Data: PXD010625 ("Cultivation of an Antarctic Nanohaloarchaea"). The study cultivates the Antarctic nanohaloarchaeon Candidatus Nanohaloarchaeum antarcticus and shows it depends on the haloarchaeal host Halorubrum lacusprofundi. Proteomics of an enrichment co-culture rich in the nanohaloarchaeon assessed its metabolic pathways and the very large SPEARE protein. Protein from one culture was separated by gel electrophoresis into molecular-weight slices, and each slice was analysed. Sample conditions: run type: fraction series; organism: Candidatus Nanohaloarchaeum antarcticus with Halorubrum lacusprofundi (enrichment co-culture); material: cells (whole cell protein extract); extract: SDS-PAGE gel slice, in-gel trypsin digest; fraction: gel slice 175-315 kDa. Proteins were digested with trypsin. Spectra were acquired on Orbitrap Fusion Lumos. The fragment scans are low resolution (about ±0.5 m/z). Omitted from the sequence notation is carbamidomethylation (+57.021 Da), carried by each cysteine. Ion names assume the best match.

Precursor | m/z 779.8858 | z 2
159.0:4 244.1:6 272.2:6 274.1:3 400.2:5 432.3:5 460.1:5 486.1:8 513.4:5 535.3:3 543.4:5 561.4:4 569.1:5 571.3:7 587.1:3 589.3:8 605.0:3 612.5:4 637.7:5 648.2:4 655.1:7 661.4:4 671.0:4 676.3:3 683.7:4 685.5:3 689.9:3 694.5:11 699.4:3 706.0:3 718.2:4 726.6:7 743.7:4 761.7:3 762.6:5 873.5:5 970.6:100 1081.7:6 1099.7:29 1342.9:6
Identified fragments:
272.2 → y2
400.2 → y3
513.4 → y4
612.5 → y5
726.6 → y6
873.5 → y7
970.6 → y8
486.1 → y8^2
1099.7 → y9
1342.9 → y11
274.1 → b3
460.1 → b4
589.3 → b5
1081.7 → y9-H2O
571.3 → b5-H2O
432.3 → a4
561.4 → a5
159.0 → immonium W
Match: SEGWEPFNVLQPR
Confidence: very strong, 99%
Modified residues: none; Formula: C71H103N19O21; Calculated mass: 1557.7576 Da; Matched intensity: 69%; Cleavages seen: 10 of 12; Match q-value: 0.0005; Neutral mass: 1557.757 Da; Order not shown by the fragments: S1-E2, P12-R13